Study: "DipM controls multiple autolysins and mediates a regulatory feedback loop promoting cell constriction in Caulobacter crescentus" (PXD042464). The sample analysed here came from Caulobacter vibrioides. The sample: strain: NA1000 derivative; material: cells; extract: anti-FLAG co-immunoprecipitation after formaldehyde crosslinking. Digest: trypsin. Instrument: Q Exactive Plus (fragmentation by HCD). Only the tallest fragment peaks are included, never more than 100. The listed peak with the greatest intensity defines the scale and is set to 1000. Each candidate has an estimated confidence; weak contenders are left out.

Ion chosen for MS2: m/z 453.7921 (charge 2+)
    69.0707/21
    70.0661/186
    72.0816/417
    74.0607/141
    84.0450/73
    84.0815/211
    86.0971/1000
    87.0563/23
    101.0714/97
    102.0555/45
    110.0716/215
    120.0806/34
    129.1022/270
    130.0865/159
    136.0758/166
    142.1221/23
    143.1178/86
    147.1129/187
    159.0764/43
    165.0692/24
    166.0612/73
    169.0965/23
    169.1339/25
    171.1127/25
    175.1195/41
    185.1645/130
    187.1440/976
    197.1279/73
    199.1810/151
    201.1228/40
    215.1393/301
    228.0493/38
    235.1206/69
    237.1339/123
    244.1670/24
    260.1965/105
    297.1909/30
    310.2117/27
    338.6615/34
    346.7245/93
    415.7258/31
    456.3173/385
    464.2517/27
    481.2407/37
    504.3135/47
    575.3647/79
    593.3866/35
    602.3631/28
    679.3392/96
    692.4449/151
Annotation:
y1 +K: 147.1129
y2 +L: 260.1965
y4 +PV: 456.3173
y5 2+ +H: 297.1909
y6 +V: 692.4449
y6 2+: 346.7245
b2 +TI: 215.1393
y1-H2O: 129.1022
y1-NH3: 130.0865
b2-H2O: 197.1279
a1: 74.0607
a2: 187.1440
int. HP: 235.1206
int. VH: 237.1339
int. PVL: 310.2117
Imm-P: 70.0661
Imm-V: 72.0816
Imm-K-NH3: 84.0815
Imm-L/I: 86.0971
Imm-H: 110.0716
Best candidate: TIVHPVLK
Reliability: almost certain
Molecular formula: C43H75N11O10; Calculated monoisotopic mass: 905.5698 Da; Explained intensity: 76%